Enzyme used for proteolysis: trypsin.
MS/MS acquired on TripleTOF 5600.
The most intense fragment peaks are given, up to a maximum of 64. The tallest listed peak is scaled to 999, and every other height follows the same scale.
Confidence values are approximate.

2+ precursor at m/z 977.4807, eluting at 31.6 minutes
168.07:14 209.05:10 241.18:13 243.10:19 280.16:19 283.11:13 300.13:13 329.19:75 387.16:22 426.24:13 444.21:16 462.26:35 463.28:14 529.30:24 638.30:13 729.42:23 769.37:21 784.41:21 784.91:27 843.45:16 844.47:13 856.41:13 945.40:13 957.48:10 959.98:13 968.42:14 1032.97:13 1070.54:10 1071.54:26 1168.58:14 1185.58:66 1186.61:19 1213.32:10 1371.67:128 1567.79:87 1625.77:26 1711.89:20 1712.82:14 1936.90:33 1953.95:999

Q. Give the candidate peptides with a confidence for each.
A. NQGSPVWNNNNSLTVGPR
Probability correct: 99%

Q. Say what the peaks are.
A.
329.19 y3 +GPR
529.30 y5 +TV
729.42 y7 +SL
843.45 y8 +N
1071.54 y10 +NN
1185.58 y11 +N
1371.67 y12 +W
1567.79 y14 +PV
784.41 y14^2
856.41 y16^2 +GS
243.10 b2 +NQ
300.13 b3 +G
387.16 b4 +S
769.37 b7 +PVW
1625.77 b15
1168.58 y11-NH3
283.11 b3-NH3
1953.95 p

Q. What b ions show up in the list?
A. b2, b3, b4, b7 and b15.

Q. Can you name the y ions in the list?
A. y3, y5, y7, y8, y10, y11, y12, y14 and y16.

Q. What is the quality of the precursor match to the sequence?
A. The theoretical value, m/z 977.4799, yields a relative error of +0.8 ppm.